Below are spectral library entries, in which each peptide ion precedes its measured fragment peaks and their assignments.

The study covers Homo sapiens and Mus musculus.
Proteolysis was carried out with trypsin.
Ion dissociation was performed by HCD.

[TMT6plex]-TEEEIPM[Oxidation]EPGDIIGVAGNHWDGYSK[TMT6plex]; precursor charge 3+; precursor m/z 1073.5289
110.071	12	imm H
122.811	5	?
146.985	5	?
178.300	11	?
181.097	8	?
230.169	46	cleaved tag
245.094	16	PM[Oxidation] internal
248.181	10	?
270.107	36	PGD internal
310.140	8	?
331.214	7	b1
355.197	14	?
374.137	21	PM[Oxidation]E internal
376.274	37	y1
383.193	11	PGDI internal
450.280	7	?
460.261	15	b2
463.305	20	y2
473.330	11	?
489.354	10	?
561.769	6	?
572.326	9	?
579.232	8	?
589.299	17	b3
618.406	9	?
643.239	16	PM[Oxidation]EPGD internal
674.311	8	?
683.389	46	y4
690.350	21	a4
718.344	100	b4
794.348	9	?
798.416	28	y5
803.434	27	a5
831.427	91	b5
984.502	23	y6
985.505	26	y6 13C
1121.547	15	y7
1140.565	9	b8-64
1204.562	9	b8
1205.562	12	b8 13C
1293.616	11	?
1363.643	12	y10
1364.656	17	y10 13C
1519.751	11	y12
1520.756	12	y12 13C
Assignment confidence: secure, 99%

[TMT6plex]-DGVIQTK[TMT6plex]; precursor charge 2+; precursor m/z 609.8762
173.149	4	?
175.155	4	?
176.159	6	?
186.152	4	?
188.159	8	?
230.170	100	cleaved tag
247.197	2	?
248.180	5	?
273.212	6	?
301.244	19	?
313.243	2	?
329.238	29	?
345.197	25	b1
374.223	3	a2
376.275	35	y1
400.312	4	?
402.218	20	b2
428.307	26	?
430.237	2	?
431.233	2	?
433.249	2	?
459.309	2	y2-18
473.293	25	a3
477.324	31	y2
490.319	2	?
497.784	2	?
499.381	3	?
500.299	2	?
501.287	41	b3
511.783	4	?
527.375	15	?
571.324	2	?
585.318	2	?
586.378	5	a4
587.372	11	y3-18
588.362	11	y3-17
600.878	8	precursor-18^2+
601.370	9	?
605.383	31	y3
614.375	26	b4
631.411	3	?
692.415	20	?
714.445	4	?
718.465	23	y4
724.447	2	?
742.436	19	b5
791.482	13	?
799.474	2	?
815.489	2	?
817.530	3	y5
825.474	2	b6-18
843.485	7	b6
861.496	6	?
874.556	16	y6
890.552	15	?
972.568	2	?
989.597	12	?
1043.604	4	?
1044.608	5	?
1046.615	4	?
1047.603	2	?
1060.629	23	?
1061.630	41	?
1064.639	29	?
Assignment confidence: secure, 99%

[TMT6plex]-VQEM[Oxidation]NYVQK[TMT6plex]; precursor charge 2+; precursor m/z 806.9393
173.149	4	?
175.156	4	?
186.153	3	?
188.159	7	?
229.167	3	?
230.170	100	cleaved tag
273.213	5	?
301.207	4	?
301.244	23	a1
329.239	23	b1
330.273	3	?
376.276	30	y1
387.253	3	?
429.302	3	a2
432.229	4	?
433.299	3	?
457.298	17	b2
486.289	3	?
487.306	4	y2-17
500.345	3	?
504.336	19	y2
558.347	9	a3
586.343	15	b3
603.406	11	y3
615.332	10	?
617.386	11	?
623.292	4	?
658.409	3	?
669.376	5	b4-64
704.416	7	?
729.408	6	?
731.925	8	?
739.429	15	?
742.922	7	?
766.450	10	?
766.935	4	?
773.887	6	?
774.943	87	precursor-64^2+
778.394	6	?
783.423	10	b5-64
799.427	4	?
835.464	4	?
880.513	7	y5
909.443	3	?
918.490	7	?
946.488	11	b6-64
963.551	10	y6-64
996.469	4	?
998.523	3	?
1010.486	4	b6
1045.559	9	b7-64
1092.600	4	y7-64
1173.605	6	?
1191.635	3	?
1220.660	8	y8-64
1319.721	6	?
1374.716	3	?
1376.753	3	?
1390.737	8	?
1391.754	16	?
1394.768	10	?
1454.732	3	?
1455.730	8	?
1457.758	4	?
Assignment confidence: secure, 99%

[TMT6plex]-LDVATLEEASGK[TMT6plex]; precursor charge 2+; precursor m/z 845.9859
110.071	7	?
173.149	5	?
175.119	6	?
175.156	3	?
188.160	4	?
195.076	9	?
212.103	4	?
230.170	85	cleaved tag
248.179	3	?
292.688	8	?
315.259	19	a1
343.254	23	b1
345.086	4	?
376.275	26	y1
386.295	4	?
393.227	3	?
433.297	19	y2
447.312	9	?
458.281	100	b2
473.327	8	?
488.257	10	?
520.328	24	y3
529.353	8	a3
557.349	29	b3
559.293	5	y9-17^2+
584.372	8	?
591.366	27	y4
600.386	4	a4
628.385	30	b4
685.408	6	?
704.332	5	?
706.359	5	?
711.422	9	b5-18
720.409	21	y5
729.432	23	b5
814.530	4	?
823.963	4	?
824.496	6	?
831.444	5	y6-18
832.393	4	?
836.975	16	precursor-18^2+
842.515	14	b6
849.449	23	y6
905.335	9	?
961.465	3	?
962.529	17	y7
971.561	18	b7
975.548	3	?
1063.578	20	y8
1065.434	5	?
1100.599	20	b8
1134.615	23	y9
1171.630	8	b9
1233.683	17	y10
1258.666	4	b10
1348.714	18	y11
1461.789	7	?
1515.811	4	?
1516.805	5	?
1517.831	4	?
1518.818	4	?
1532.830	11	?
1533.828	28	?
1536.838	19	?
Assignment confidence: secure, 99%

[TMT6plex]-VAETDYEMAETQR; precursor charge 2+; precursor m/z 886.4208
112.432	2	?
116.070	4	?
118.289	3	?
136.075	9	imm Y
149.294	8	?
158.265	3	?
175.118	30	y1
188.159	8	?
201.086	9	AE internal
203.083	4	MA internal
230.114	6	TQ internal
230.145	6	?
230.169	100	cleaved tag
268.513	4	?
269.125	4	?
286.151	7	y2-17
293.112	6	YE internal
301.242	32	a1
303.177	5	y2
328.257	5	?
329.237	38	b1
332.128	5	EMA internal
372.278	7	a2
376.276	6	?
400.274	17	b2
404.224	24	y3
452.156	4	?
501.319	5	a3
529.316	22	b3
533.270	7	y4
735.345	22	y6
745.389	44	b5
834.748	4	?
864.388	6	y7
880.458	5	a6
908.453	14	b6
1009.490	9	?
1027.444	47	y8
1037.495	36	b7
1142.486	6	y9
1168.544	7	b8
1239.570	7	b9
1243.520	16	y10
1368.645	5	?
1372.552	8	y11
1443.592	23	y12
1542.660	10	?
1553.659	5	?
1613.690	15	?
1614.698	20	?
1617.687	6	?
Assignment confidence: secure, 99%

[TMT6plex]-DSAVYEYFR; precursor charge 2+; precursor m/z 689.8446
110.071	16	?
120.080	32	imm F
136.075	65	imm Y
158.091	24	y1-17
175.103	7	?
175.118	85	y1
175.156	8	?
186.152	6	?
188.159	9	?
190.097	16	?
213.086	8	?
230.169	93	cleaved tag
248.179	20	?
265.118	8	YE-28 internal
273.212	16	?
283.143	12	?
288.203	8	?
293.112	17	YE internal
305.160	27	y2-17
322.185	8	y2
343.254	7	?
345.196	35	b1
362.731	16	?
376.274	56	?
404.232	9	a2
432.228	16	b2
447.311	27	?
468.222	13	y3-17
475.267	12	a3
485.250	43	y3
492.264	18	?
503.265	55	b3
505.314	14	?
523.345	8	?
541.318	6	?
559.332	7	?
560.297	6	?
560.394	6	?
574.337	12	a4
579.293	16	?
602.333	88	b4
665.342	14	?
680.834	8	precursor-18^2+
693.337	40	?
715.411	8	?
732.442	7	?
737.409	10	?
764.417	8	?
765.397	48	b5
777.354	10	y5
792.400	7	?
866.443	16	a6
876.423	11	y6
894.436	91	b6
947.456	13	y7
1034.491	60	y8
1057.497	27	b7
1149.516	22	?
1204.541	14	?
1206.546	8	?
1220.554	29	?
1221.558	43	?
1222.559	100	?
1235.113	7	?
Assignment confidence: secure, 99%